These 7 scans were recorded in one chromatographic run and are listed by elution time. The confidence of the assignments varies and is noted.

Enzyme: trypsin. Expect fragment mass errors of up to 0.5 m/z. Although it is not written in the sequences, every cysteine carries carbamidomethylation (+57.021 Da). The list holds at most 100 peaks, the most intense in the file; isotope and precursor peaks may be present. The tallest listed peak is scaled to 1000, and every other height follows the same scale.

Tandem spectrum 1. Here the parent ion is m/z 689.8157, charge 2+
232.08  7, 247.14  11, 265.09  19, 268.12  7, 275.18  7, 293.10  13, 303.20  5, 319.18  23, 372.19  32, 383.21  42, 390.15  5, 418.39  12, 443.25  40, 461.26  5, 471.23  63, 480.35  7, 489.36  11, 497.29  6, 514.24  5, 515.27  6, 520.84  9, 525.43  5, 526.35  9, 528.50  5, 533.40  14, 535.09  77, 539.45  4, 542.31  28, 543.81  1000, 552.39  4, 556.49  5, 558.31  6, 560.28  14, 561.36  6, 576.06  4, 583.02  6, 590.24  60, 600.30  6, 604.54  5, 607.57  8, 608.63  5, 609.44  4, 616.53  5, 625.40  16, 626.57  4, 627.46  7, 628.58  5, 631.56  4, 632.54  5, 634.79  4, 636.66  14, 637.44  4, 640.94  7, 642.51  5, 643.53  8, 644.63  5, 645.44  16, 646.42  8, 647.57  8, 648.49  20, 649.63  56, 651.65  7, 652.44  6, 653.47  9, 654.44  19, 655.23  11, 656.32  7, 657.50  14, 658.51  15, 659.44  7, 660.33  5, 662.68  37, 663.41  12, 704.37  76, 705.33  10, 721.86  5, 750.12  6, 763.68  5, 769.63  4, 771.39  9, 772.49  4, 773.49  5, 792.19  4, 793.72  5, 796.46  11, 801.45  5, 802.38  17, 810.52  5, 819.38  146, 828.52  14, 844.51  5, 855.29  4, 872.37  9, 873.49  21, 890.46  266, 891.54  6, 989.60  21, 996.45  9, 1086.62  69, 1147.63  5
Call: EYPVADNGS(+27.99)VSGR (0.85)
Backbone bonds with an ion: 7 of 12; Observed mass: 1377.617 Da
Ion assignments:
* 319.18 = y3+
* 590.24 = y6+
* 704.37 = y7+
* 819.38 = y8+
* 890.46 = y9+
* 989.60 = y10+
* 1086.62 = y11+
* 543.81 = y11++
* 873.49 = y9-NH3+
* 372.19 = b3-H2O+
* 471.23 = b4-H2O+
* 542.31 = b5-H2O+
* 705.33 = y7+ iso1
* 891.54 = y9+ iso1

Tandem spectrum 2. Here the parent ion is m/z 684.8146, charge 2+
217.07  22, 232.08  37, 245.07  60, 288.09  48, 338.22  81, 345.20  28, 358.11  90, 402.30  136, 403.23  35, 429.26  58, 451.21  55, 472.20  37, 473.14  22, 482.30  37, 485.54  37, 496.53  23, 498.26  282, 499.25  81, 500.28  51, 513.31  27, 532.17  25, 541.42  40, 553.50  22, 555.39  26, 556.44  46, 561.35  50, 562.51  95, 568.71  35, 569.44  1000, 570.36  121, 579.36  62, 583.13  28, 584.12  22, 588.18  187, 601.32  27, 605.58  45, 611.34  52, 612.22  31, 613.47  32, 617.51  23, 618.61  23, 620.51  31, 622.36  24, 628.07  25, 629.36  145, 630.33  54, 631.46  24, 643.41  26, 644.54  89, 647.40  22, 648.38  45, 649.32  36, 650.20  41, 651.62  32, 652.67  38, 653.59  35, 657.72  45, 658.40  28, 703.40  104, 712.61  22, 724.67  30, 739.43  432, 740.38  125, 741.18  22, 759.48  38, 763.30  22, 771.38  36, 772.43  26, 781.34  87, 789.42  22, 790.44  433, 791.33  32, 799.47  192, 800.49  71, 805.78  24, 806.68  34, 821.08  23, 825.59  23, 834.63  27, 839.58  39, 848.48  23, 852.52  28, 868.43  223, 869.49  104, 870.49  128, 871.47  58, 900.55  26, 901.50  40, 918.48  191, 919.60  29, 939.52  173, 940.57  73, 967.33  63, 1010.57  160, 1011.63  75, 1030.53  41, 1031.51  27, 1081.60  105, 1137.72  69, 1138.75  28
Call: DEIAAEGIACYR with an M+1 precursor (0.90)
Backbone bonds with an ion: 8 of 11; Observed mass: 1367.615 Da (M+1 peak)
Ion assignments:
* 338.22 = y2+
* 498.26 = y3+
* 569.44 = y4+
* 739.43 = y6+
* 868.43 = y7+
* 939.52 = y8+
* 1010.57 = y9+
* 562.51 = y10++
* 245.07 = b2+
* 358.11 = b3+
* 429.26 = b4+
* 629.36 = b6+
* 799.47 = b8+
* 870.49 = b9+
* 1030.53 = b10+
* 482.30 = b5-H2O+
* 611.34 = b6-H2O+
* 852.52 = b9-H2O+
* 217.07 = a2+
* 499.25 = y3+ iso1
* 570.36 = y4+ iso1
* 630.33 = b6+ iso1
* 740.38 = y6+ iso1
* 800.49 = b8+ iso1
* 869.49 = y7+ iso1
* 871.47 = b9+ iso1
* 940.57 = y8+ iso1
* 1011.63 = y9+ iso1
* 1031.51 = b10+ iso1

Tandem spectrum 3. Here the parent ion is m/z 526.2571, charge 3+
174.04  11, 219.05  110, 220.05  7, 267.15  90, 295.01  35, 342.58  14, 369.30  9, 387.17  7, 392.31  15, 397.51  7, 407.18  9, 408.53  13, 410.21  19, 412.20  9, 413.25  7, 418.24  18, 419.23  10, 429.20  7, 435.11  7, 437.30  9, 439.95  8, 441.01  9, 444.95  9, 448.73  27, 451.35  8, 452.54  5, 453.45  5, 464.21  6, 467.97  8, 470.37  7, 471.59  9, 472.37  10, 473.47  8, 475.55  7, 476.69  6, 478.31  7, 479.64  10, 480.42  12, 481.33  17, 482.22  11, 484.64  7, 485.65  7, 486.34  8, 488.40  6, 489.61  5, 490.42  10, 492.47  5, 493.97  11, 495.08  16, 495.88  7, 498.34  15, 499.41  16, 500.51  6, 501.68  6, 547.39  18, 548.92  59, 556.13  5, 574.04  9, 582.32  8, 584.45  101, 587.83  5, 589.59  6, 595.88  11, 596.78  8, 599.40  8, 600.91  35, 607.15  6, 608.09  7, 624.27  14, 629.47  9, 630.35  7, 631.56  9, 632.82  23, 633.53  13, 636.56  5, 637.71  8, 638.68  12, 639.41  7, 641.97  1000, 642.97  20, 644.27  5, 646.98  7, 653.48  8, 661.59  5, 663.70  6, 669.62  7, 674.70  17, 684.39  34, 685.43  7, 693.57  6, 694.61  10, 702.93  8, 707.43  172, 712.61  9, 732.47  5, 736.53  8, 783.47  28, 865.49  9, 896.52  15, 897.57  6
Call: YMDASILVHEGWR (0.99)
Backbone bonds with an ion: 7 of 12; Observed mass: 1575.749 Da; Peptide ends: one end was not made by the enzyme
Ion assignments:
* 684.39 = y5+
* 783.47 = y6+
* 448.73 = y7++
* 548.92 = y9++
* 584.45 = y10++
* 641.97 = y11++
* 707.43 = y12++
* 632.82 = y11-H2O++
* 267.15 = a2+
* 685.43 = y5+ iso1

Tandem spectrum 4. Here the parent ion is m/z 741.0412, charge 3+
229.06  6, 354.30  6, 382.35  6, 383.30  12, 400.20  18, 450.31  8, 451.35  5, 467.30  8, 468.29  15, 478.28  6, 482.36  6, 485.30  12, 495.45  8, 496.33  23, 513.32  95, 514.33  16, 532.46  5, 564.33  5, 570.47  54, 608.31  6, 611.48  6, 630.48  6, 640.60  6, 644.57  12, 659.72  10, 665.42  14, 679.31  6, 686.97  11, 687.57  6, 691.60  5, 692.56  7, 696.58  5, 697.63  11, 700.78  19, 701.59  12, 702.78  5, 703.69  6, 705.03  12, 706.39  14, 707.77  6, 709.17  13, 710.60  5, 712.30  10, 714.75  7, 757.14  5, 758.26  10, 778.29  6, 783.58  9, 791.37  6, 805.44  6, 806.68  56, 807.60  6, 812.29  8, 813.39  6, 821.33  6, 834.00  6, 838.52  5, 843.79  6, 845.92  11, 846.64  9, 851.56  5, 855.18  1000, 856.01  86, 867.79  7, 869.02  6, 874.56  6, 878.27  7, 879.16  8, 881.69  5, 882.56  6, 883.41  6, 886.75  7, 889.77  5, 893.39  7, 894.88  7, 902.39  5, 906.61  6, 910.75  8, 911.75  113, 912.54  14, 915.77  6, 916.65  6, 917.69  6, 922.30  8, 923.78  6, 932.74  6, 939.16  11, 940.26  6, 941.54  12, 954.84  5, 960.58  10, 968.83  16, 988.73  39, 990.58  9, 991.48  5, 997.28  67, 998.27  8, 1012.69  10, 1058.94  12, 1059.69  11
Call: NLGN(+0.98)LPPNICHPTFLGEQAK (0.60) / N(+0.98)LGNLPPNICHPTFLGEQAK (0.25)
Observed mass: 2220.102 Da
Ion assignments, taking the likeliest candidate:
* 806.68 = y14++
* 855.18 = y15++
* 570.47 = y15+++
* 911.75 = y16++
* 997.28 = y18++
* 513.32 = b5+
* 988.73 = y18-H2O++
* 514.33 = b5+ iso1

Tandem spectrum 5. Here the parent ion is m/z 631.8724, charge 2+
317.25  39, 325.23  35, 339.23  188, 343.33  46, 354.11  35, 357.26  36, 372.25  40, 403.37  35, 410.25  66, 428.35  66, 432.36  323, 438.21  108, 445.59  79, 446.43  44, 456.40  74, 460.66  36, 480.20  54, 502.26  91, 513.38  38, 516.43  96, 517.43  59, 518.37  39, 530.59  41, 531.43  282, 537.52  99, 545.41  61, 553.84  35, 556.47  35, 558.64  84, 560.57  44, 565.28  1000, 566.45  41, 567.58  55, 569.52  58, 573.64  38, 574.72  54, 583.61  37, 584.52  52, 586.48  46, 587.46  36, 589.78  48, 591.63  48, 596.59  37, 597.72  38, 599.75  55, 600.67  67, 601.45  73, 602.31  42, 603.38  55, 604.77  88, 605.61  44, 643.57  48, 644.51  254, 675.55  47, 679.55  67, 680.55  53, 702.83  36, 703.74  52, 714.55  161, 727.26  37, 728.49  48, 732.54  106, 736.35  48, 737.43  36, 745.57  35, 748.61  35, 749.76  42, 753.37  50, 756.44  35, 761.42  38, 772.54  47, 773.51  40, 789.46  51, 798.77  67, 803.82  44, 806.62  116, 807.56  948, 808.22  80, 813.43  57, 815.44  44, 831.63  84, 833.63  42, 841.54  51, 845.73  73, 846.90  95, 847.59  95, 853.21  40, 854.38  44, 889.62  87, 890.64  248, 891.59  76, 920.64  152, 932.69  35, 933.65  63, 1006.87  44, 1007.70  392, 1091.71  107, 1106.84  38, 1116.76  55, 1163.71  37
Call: VGVSIYLVN(+0.98)GIK (0.98)
Backbone bonds with an ion: 10 of 11; Observed mass: 1261.730 Da
Ion assignments:
* 317.25 = y3+
* 432.36 = y4+
* 531.43 = y5+
* 644.51 = y6+
* 807.56 = y7+
* 920.64 = y8+
* 1007.70 = y9+
* 1106.84 = y10+
* 1163.71 = y11+
* 343.33 = b4+
* 456.40 = b5+
* 732.54 = b7+
* 831.63 = b8+
* 1116.76 = b11+
* 513.38 = y5-H2O+
* 325.23 = b4-H2O+
* 601.45 = b6-H2O+
* 714.55 = b7-H2O+
* 428.35 = a5+

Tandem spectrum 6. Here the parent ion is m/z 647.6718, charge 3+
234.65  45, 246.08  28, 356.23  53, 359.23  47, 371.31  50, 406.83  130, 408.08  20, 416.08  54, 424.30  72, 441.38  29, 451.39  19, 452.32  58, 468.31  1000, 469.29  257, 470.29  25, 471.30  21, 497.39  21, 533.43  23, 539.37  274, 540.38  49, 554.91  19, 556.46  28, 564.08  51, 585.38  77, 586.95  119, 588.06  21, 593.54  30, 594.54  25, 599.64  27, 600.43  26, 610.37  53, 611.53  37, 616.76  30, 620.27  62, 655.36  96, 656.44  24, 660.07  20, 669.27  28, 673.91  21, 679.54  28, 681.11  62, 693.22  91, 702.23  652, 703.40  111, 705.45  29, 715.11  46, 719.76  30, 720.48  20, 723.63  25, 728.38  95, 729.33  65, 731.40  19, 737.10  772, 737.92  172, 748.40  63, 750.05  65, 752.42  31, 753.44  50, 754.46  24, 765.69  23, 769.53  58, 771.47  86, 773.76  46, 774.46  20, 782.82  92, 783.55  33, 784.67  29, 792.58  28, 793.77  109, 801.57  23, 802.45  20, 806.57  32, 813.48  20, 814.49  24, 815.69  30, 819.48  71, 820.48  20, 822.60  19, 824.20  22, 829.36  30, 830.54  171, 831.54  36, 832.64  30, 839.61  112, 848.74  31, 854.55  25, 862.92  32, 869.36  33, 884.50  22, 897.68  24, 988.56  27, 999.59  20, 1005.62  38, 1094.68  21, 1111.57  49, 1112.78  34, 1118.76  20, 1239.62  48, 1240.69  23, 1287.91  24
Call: GLNALWNN(+0.98)GGIQYAPPVR (0.95)
Backbone bonds with an ion: 10 of 17; Observed mass: 1939.994 Da
Ion assignments:
* 371.31 = y3+
* 468.31 = y4+
* 539.37 = y5+
* 830.54 = y7+
* 586.95 = y11++
* 737.10 = y13++
* 793.77 = y14++
* 356.23 = b4+
* 655.36 = b6+
* 769.53 = b7+
* 884.50 = b8+
* 1111.57 = b11+
* 1239.62 = b12+
* 752.42 = b7-NH3+
* 702.23 = b13++ or y6+
* 728.38 = b14-H2O++ or y13-NH3++
* 540.38 = y5+ iso1
* 656.44 = b6+ iso1
* 831.54 = y7+ iso1
* 1240.69 = b12+ iso1

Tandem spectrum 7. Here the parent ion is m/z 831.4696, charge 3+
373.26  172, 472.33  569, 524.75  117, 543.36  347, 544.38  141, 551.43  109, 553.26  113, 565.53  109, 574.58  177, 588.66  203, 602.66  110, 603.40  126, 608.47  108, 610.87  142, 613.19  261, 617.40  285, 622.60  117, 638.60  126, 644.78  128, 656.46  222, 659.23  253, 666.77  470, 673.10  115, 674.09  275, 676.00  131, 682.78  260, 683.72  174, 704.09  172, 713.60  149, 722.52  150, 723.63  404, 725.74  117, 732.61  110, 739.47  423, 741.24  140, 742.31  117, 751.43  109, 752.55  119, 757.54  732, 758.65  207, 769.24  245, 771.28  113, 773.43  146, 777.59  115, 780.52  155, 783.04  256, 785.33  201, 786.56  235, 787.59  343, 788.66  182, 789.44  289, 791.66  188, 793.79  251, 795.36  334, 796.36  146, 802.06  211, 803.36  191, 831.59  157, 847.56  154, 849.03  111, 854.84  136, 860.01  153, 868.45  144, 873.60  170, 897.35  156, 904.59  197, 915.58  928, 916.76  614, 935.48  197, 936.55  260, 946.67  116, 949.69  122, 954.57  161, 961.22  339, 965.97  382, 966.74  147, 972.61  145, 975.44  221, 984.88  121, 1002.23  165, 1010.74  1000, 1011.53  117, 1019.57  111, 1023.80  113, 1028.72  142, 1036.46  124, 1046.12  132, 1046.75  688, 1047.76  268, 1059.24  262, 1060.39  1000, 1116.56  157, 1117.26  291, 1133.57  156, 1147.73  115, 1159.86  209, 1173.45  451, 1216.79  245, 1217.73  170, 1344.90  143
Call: AHNEAVDVVLVGAGIMSATLAVLLK with an M+1 precursor (0.98)
Backbone bonds with an ion: 14 of 24; Observed mass: 2491.387 Da (M+1 peak)
Ion assignments:
* 373.26 = y3+
* 472.33 = y4+
* 543.36 = y5+
* 656.46 = y6+
* 757.54 = y7+
* 915.58 = y9+
* 1046.75 = y10+
* 1216.79 = y12+
* 673.10 = y14++
* 722.52 = y15++
* 935.48 = b9+
* 524.75 = b10++
* 666.77 = b14++
* 723.63 = b15++
* 1010.74 = b21++
* 1060.39 = b22++
* 1116.56 = b23++
* 1173.45 = b24++
* 739.47 = y7-H2O+
* 965.97 = b20-H2O++
* 544.38 = y5+ iso1
* 758.65 = y7+ iso1
* 916.76 = y9+ iso1
* 1047.76 = y10+ iso1
* 1217.73 = y12+ iso1